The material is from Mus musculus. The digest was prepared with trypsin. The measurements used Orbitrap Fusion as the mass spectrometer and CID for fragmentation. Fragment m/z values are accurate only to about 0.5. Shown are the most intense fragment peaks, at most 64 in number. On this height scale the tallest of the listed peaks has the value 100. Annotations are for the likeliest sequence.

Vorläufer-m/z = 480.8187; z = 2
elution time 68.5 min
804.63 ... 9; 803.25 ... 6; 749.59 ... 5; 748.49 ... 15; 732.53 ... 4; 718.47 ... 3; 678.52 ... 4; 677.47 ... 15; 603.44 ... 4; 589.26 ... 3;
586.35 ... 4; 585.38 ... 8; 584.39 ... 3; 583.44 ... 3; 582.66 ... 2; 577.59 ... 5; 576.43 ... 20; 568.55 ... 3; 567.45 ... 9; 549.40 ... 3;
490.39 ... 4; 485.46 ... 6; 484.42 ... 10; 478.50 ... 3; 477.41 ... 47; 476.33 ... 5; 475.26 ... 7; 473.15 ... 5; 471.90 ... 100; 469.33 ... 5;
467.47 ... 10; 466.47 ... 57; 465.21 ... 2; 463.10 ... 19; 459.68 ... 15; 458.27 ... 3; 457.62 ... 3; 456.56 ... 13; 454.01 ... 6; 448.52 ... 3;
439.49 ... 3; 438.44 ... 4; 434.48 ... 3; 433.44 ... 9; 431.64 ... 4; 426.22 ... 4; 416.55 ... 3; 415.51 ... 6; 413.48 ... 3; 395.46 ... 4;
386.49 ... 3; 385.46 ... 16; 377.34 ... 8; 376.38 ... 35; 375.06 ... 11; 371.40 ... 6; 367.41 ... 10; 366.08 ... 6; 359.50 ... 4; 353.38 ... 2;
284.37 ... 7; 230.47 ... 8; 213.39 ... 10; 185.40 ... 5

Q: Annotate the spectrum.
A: 376.38 -> y1 | 477.41 -> y2 | 576.43 -> y3 | 677.47 -> y4 | 748.49 -> y5 | 375.06 -> y5(2+) | 213.39 -> b2 | 284.37 -> b3 | 385.46 -> b4 | 484.42 -> b5 | 585.38 -> b6 | 367.41 -> b4-H2O | 466.47 -> b5-H2O | 567.45 -> b6-H2O | 185.40 -> a2 | 471.90 -> parent-H2O(2+) | 377.34 -> y1 isotope | 386.49 -> b4 isotope | 467.47 -> b5-H2O isotope | 478.50 -> y2 isotope | 568.55 -> b6-H2O isotope | 577.59 -> y3 isotope | 586.35 -> b6 isotope | 678.52 -> y4 isotope | 749.59 -> y5 isotope

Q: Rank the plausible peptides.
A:
#1 VLATVTK(+229.16) (0.99)

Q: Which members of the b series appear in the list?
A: b2, b3, b4, b5 and b6.

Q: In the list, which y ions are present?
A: y1, y2, y3, y4 and y5.